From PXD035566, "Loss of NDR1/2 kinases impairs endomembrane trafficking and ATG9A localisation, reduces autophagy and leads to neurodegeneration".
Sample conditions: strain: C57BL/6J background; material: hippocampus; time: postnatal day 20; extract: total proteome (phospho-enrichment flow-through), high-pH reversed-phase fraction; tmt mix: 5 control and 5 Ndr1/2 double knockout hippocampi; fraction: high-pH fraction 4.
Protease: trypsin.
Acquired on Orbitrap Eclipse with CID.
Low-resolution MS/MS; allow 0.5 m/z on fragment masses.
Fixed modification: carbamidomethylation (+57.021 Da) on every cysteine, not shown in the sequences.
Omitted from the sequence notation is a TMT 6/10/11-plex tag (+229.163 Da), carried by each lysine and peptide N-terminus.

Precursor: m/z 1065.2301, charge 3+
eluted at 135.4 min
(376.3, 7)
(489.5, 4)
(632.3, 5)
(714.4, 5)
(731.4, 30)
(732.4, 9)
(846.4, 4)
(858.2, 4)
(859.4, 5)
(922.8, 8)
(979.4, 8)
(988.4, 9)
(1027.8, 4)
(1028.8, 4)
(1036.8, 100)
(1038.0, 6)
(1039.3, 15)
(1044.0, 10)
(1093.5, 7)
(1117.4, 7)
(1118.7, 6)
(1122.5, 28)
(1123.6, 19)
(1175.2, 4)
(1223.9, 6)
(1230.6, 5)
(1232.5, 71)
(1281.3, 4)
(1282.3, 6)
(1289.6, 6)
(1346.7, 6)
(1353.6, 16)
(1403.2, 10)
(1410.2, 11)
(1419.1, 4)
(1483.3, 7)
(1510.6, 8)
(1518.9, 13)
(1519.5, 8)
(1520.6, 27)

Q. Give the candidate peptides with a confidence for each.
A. CIENLEELQSLRELDLYDNQIK
Match probability: 0.99
Lower-ranked matches: none close

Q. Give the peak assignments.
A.
- y1, 376.3
- b3, 632.3
- y4-NH3, 714.4
- y4, 731.4
- y4+i, 732.4
- y5, 846.4
- b5, 859.4
- b13²⁺, 922.8
- b14²⁺, 979.4
- b6, 988.4
- b15²⁺, 1036.8
- y15²⁺, 1039.3
- b16²⁺, 1093.5
- b7, 1117.4
- y7, 1122.5
- y7+i, 1123.6
- b8, 1230.6
- b18²⁺, 1232.5
- b19²⁺, 1289.6
- b20²⁺, 1353.6
- y21²⁺, 1403.2
- b21²⁺, 1410.2

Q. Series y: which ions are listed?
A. y1, y4, y5, y7, y15 and y21.